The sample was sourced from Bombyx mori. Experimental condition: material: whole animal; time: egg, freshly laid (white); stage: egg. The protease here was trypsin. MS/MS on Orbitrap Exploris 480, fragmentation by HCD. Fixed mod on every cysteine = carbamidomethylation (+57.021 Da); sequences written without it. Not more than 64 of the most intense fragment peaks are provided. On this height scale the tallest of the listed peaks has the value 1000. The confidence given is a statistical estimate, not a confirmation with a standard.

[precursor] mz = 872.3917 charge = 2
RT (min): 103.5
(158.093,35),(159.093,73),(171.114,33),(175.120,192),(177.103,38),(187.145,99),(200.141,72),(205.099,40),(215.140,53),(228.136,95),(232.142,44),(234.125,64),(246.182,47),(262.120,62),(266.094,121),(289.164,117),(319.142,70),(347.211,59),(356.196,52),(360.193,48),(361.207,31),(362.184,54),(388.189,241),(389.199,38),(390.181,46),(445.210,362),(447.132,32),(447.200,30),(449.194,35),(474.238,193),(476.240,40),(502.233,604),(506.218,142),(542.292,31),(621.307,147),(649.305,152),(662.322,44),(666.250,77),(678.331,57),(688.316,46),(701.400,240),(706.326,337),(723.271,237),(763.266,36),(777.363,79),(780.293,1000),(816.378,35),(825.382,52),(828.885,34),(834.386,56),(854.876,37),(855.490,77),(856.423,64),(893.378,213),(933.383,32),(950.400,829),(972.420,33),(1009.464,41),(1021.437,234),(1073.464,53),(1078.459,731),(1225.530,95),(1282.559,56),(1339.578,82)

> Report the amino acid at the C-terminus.
The residue is arginine (R).

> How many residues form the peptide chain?
The peptide has 18 residues.

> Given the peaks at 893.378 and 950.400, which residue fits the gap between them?
Observed 57.022, residue mass 57.021, matched to glycine (G).

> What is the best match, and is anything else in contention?
  QYLGGFGAGLGGCGCGGR (firm, 99%)

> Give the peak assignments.
* 158.093 = y1-NH3
* 171.114 = LG internal
* 175.120 = y1
* 177.103 = GF-CO internal
* 205.099 = GF internal
* 228.136 = LGG internal
* 232.142 = y2
* 262.120 = GGF internal
* 289.164 = y3
* 319.142 = GGFG internal
* 388.189 = b3-NH3
* 445.210 = b4-NH3
* 449.194 = y4
* 502.233 = b5-NH3
* 506.218 = y5
* 649.305 = b6-NH3
* 666.250 = y6
* 706.326 = b7-NH3
* 723.271 = y7
* 763.266 = y8-NH3
* 777.363 = b8-NH3
* 780.293 = y8
* 834.386 = b9-NH3
* 893.378 = y9
* 950.400 = y10
* 1021.437 = y11
* 1078.459 = y12
* 1225.530 = y13
* 1282.559 = y14
* 1339.578 = y15

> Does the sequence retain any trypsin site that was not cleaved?
Zero missed sites.

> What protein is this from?
Chorion class B (A0A8R2M2N6), residues 22 to 39; number of other genes with the same peptide: 1.

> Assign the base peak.
The signal at m/z 780.293 is annotated y8: the last 8 residues (GGCGCGGR), charge 1+.

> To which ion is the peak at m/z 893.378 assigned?
mz=893.378; ion=y9; description=the last 9 residues (LGGCGCGGR), charge 1+